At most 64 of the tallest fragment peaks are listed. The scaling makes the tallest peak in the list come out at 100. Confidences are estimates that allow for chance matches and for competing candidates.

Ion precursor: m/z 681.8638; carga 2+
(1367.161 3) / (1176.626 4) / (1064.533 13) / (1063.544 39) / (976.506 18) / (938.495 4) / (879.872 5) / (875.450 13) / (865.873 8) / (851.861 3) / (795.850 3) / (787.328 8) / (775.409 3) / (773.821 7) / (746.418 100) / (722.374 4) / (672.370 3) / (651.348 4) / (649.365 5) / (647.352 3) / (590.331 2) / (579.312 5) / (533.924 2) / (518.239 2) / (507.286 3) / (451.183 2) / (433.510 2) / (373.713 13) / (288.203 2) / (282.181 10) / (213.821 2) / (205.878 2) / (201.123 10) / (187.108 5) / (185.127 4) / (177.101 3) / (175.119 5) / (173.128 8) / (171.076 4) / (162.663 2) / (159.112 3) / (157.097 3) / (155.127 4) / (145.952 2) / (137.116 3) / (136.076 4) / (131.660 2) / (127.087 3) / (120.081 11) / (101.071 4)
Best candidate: VSISTEPPTYLR, 99%
Modifications: none | Molecular formula: C61H99N15O20 | Theoretical neutral mass: 1361.7191 Da | Error: -4.4 ppm | Bond coverage: 7 of 11 | Protein match: SWI/SNF-related matrix-associated actin-dependent regulator of chromatin subfamily B member 1 (SMARCB1, Q12824) | Species: Homo sapiens | Residues whose order the peaks leave open: V1-S2, T5-E6, P8-Y10
Peak annotations: 746.418 [y_6], 1063.544 [y_9], 976.506 [y_8], 373.713 [y_6++], 282.181 [b_3-H2O], 201.123 [internal SI], 173.128 [internal SI-CO], 175.119 [y_1], 187.108 [b_2], 649.365 [y_5], 136.076 [immonium Y], 1176.626 [y_10], 159.112 [a_2], 288.203 [y_2]

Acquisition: Sample origin: Homo sapiens. Experimental condition: material: cultured cells; method: SILAC triplex (light, medium, heavy), Q Exactive HCD DDA; mixed cell types: embryonic stem cells, embryonic stem cell-derived MSC, bone marrow-derived MSC; extract: chromatin-bound protein fraction; fraction: 6. The spectra were recorded with HCD fragmentation.